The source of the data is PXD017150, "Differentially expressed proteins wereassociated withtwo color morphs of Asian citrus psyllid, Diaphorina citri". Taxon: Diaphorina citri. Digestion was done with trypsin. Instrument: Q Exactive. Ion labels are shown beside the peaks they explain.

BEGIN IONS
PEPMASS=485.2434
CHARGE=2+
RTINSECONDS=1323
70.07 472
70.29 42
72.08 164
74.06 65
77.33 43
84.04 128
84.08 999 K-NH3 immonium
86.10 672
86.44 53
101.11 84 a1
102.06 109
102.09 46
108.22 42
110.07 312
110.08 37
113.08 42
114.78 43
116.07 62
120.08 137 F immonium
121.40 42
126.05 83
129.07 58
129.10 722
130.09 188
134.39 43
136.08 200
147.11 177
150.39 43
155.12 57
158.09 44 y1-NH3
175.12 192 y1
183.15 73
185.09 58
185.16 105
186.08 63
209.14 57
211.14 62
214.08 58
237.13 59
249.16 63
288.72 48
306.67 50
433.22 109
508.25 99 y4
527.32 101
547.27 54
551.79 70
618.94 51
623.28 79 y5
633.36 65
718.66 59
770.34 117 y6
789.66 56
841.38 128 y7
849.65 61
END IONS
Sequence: KAFDAFDR
Confidence: 90%
Mods: none | Elemental formula: C44H64N12O13 | Calculated mass: 968.4716 Da | Precursor mass error: +0.7 ppm | Matched intensity: 26% | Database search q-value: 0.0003 | Species: Diaphorina citri | Stretches of unproven order: A5-D7